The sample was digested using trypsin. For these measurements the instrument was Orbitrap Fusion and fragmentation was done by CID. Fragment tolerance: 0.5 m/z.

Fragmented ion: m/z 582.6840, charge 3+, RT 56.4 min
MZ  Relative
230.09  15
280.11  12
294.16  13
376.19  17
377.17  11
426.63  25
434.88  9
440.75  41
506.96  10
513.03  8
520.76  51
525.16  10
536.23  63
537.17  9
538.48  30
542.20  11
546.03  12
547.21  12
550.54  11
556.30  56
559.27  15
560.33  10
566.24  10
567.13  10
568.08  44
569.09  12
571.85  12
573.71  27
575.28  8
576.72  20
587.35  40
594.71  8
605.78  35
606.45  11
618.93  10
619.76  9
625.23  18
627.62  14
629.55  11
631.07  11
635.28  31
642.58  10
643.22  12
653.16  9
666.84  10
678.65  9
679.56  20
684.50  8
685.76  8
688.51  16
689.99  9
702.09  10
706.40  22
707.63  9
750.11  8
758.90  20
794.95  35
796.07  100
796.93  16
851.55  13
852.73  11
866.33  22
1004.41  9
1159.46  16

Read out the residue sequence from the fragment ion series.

The precursor sits at m/z 582.6840 with charge 3+, so the neutral mass is 1745.030 Da.

y series, C-terminal residue first, counted from water plus a proton (19.018):
y1 376.19: +357.17 = K(+229.16)
y2 536.23: +160.04 = C(+57.02)
y3 635.28: +99.05 = V
y4 706.40: +71.12 = A
y5 866.33: +159.93 = C(+57.02)
y? 1159.46: +293.13 = a mass that would fit H + R
From the last y ion to the intact peptide (MH+): 586.58 = K(+229.16) with the terminal +229.16

Starting from a proton (1.007), the b series reads from the N-terminus:
b1 587.35: +586.34 = K(+229.16) with the terminal +229.16
b2 684.50: +97.15 = P

b 684.50 plus y 866.33 differs from the neutral mass plus two protons by 196.21 = a mass that would fit P + V

Partial sequence: [TMT6plex]-K[TMT6plex]P[gap 196.21]C[Carbamidomethyl]AVC[Carbamidomethyl]K[TMT6plex].

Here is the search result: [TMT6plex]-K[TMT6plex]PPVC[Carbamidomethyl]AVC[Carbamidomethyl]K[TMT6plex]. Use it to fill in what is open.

Gap 196.21 -> PV (196.121)
Total: 1745.030 Da calculated, 1745.030 Da from the precursor.

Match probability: 99%
Explained peaks: 536.23 = y2, 556.30 = b6++, 520.76 = b5++, 440.75 = b4++, 587.35 = b1, 605.78 = b7++, 635.28 = y3, 866.33 = y5, 706.40 = y4, 576.72 = precursor-H2O+++, 376.19 = y1, 1159.46 = y8, 559.27 = a1, 294.16 = b1++, 537.17 = y2 M+1, 684.50 = b2, 685.76 = b8++